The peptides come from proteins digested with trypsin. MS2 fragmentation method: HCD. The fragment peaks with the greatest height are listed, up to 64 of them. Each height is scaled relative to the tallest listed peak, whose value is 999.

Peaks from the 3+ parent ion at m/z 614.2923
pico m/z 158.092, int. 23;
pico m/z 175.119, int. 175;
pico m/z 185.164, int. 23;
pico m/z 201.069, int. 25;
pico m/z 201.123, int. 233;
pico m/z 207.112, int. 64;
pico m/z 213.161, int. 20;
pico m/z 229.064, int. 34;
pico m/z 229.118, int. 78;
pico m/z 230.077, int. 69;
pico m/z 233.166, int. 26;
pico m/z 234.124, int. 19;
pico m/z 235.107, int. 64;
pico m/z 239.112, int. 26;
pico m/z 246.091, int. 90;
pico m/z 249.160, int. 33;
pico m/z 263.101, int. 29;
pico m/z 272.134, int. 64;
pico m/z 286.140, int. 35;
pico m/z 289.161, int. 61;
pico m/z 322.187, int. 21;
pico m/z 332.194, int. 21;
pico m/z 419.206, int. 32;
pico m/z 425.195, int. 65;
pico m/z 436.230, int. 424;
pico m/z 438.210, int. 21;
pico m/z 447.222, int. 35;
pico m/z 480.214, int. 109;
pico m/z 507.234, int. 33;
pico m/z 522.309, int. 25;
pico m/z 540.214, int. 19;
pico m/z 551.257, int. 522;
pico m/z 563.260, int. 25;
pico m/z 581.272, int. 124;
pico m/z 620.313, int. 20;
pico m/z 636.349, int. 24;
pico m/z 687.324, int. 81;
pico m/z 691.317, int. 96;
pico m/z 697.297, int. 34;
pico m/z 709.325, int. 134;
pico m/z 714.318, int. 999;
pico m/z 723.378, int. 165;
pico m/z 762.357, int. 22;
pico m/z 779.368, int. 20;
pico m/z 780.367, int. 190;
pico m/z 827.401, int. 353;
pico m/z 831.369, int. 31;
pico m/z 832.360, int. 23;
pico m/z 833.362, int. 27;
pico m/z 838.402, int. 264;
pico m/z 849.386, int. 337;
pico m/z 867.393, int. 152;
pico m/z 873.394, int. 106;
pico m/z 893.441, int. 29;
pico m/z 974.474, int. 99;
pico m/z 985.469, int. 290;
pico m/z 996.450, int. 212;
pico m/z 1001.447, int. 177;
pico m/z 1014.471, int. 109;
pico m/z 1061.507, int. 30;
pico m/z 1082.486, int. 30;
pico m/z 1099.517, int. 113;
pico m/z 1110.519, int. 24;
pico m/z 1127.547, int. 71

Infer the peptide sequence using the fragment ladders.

The precursor is at m/z 614.2923, its charge is 3+, and its neutral mass is 1839.855 Da.

Reading from the C-terminal end, the y series starts at water plus a proton (19.018):
y1 175.119: +156.101 = R
y2 289.161: +114.042 = N
y3 436.230: +147.069 = F
y4 551.257: +115.027 = D
y5 714.318: +163.061 = Y
y6 827.401: +113.083 = L/I
y7 974.474: +147.073 = F
y8 1061.507: +87.033 = S
Difference between MH+ and the last y ion: 779.36 = unidentified residues

b ladder, read from the N-terminal end, beginning with a proton (1.007):
b2 230.077: +229.070 = a mass that would fit D + N
b4 480.214: +250.137 = a mass that would fit H + L/I
b5 581.272: +101.058 = T
b6 709.325: +128.053 = Q
b7 780.367: +71.042 = A
b8 867.393: +87.026 = S
b9 1014.471: +147.078 = F
b10 1127.547: +113.076 = L/I

Combined: {229.070}{250.137}TQASFLYDFNR. These steps give only the mass of each gap. L stands for leucine or isoleucine, which have the same mass.

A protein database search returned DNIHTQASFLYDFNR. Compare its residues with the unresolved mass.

Gap 229.070 -> DN (229.070)
Gap 250.137 -> IH (250.143)
Its calculated mass is 1839.854 Da, and the precursor gives 1839.855.

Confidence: 99%
Identified fragments: y5 714.318, y4 551.257, y3 436.230, y6 827.401, b8-H2O 849.386, b9-H2O 996.450, b7 780.367, y1 175.119, b8 867.393, b6 709.325, b5 581.272, b4 480.214, b9 1014.471, y7 974.474, b6-H2O 691.317, b10 1127.547, b2 230.077, b8-H2O(2+) 425.195, internal-SF-CO 207.112, internal-SF 235.107, y2-NH3 272.134, y2 289.161, y5-NH3 697.297, y3-NH3 419.206, y8 1061.507, internal-DF 263.101, internal-HT 239.112, b5-H2O 563.260, b10-NH3 1110.519, y1-NH3 158.092, b7-H2O 762.357, internal-HTQA 438.210